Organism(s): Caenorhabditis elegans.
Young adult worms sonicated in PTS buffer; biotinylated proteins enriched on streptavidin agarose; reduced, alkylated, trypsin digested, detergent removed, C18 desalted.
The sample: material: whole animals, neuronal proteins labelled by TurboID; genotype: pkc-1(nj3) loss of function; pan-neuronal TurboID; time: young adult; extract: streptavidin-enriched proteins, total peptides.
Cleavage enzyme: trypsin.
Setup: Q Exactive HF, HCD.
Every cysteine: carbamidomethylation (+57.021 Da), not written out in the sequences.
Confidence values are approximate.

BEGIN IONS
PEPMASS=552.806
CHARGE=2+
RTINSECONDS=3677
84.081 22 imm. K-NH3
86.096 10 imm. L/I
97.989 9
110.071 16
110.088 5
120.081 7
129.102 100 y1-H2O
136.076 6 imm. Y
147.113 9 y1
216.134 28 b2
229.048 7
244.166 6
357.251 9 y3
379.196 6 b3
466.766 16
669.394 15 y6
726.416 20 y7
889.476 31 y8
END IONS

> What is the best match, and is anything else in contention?
SKYGPSQPLK, 0.99

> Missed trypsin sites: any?
Yes; the enzyme missed 1, after K2.